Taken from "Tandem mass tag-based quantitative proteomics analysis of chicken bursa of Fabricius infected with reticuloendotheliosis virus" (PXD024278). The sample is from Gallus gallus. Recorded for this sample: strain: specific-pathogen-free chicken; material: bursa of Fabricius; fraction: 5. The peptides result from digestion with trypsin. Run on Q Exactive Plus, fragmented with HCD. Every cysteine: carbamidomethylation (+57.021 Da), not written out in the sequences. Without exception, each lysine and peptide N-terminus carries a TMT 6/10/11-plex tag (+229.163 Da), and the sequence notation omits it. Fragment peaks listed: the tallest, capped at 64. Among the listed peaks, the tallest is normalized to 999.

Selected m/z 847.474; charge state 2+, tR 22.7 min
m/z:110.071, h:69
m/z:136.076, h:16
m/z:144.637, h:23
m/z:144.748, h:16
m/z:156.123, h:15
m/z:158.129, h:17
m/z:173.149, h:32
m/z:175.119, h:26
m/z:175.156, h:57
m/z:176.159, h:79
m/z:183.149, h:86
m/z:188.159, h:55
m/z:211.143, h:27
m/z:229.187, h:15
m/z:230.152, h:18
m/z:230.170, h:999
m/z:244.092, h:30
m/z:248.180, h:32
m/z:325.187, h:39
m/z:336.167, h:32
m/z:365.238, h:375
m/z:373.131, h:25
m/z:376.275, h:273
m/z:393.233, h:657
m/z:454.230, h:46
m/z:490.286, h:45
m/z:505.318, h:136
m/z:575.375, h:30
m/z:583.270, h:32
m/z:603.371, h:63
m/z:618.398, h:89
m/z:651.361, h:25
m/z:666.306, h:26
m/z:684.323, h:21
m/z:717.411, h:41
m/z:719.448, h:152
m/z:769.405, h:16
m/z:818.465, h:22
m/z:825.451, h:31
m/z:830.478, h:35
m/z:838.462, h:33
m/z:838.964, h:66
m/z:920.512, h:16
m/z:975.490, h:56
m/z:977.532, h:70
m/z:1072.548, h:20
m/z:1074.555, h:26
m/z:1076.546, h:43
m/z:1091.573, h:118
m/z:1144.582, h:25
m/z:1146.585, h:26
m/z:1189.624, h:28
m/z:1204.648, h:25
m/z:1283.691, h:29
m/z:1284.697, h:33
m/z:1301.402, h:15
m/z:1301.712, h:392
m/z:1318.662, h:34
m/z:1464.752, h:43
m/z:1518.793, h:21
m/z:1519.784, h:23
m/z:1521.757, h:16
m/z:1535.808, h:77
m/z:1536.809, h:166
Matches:
  YPINEETLEK (prob. 99%)
Elemental formula: C71[13C]8H126N14[15N]2O24; Matched intensity: 80%; Neutral mass: 1692.933 Da; Residues whose order the peaks leave open: none
Fragment matches:
136.076 → Y immonium
183.149 → int(PI-CO)
211.143 → int(PI)
230.170 → cleaved tag
244.092 → int(NE)
325.187 → int(PIN)
365.238 → a1
373.131 → int(NEE)
376.275 → y1
393.233 → b1
454.230 → int(PINE)
490.286 → b2
505.318 → y2
575.375 → a3
583.270 → int(PINEE)
603.371 → b3
618.398 → y3
651.361 → y9^2+
717.411 → b4
719.448 → y4
830.478 → y5-H2O
838.462 → prec-H2O^2+
838.964 → prec-NH3^2+
975.490 → b6
977.532 → y6
1074.555 → y7-NH3
1076.546 → b7
1091.573 → y7
1189.624 → b8
1204.648 → y8
1283.691 → y9-H2O
1284.697 → y9-NH3
1301.712 → y9
1318.662 → b9